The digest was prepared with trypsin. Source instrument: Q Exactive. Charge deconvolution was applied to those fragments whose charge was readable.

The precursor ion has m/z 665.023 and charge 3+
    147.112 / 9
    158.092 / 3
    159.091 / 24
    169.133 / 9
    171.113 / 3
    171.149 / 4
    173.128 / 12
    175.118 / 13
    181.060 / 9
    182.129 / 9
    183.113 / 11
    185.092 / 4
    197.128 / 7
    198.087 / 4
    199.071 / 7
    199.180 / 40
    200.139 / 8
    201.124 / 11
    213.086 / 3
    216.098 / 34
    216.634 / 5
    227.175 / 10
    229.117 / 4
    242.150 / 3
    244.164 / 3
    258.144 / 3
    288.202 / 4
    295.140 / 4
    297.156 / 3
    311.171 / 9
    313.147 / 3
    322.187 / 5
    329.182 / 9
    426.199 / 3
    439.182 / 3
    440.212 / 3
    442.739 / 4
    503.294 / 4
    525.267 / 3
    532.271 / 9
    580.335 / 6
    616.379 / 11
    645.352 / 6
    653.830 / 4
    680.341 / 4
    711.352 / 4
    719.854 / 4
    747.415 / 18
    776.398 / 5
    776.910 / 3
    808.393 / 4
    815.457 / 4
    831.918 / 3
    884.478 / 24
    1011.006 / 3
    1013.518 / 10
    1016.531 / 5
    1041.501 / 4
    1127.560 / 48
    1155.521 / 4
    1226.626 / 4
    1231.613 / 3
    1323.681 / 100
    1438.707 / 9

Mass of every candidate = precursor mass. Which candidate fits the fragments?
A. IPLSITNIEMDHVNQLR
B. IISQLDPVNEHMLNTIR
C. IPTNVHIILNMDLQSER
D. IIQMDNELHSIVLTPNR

IISQLDPVNEHMLNTIR, candidate B. Ion types: b and y; matched: 2 for A, 15 for B, 1 for C and 2 for D.

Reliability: confident, 99%
Peak assignments:
- y1-NH3, 158.09
- int(PV-CO), 169.13
- int(IS-CO), 173.13
- y1, 175.12
- int(IS-H2O), 183.11
- int(DP-CO), 185.09
- int(PV), 197.13
- int(SQ-H2O), 198.09
- a2, 199.18
- int(IS), 201.12
- int(DP), 213.09
- int(SQ), 216.10
- b2, 227.18
- int(LD), 229.12
- int(QL), 242.15
- y2, 288.20
- int(PVN), 311.17
- int(ISQ), 329.18
- int(DPVN), 426.20
- int(PVNE), 440.21
- y7²⁺, 442.74
- y4, 503.29
- y5, 616.38
- y11-NH3²⁺, 653.83
- b12-H2O²⁺, 680.34
- y12²⁺, 719.85
- y6, 747.42
- y13²⁺, 776.40
- y14-NH3²⁺, 831.92
- y7, 884.48
- y8, 1013.52
- y9, 1127.56
- y10, 1226.63
- y11, 1323.68
- y12, 1438.71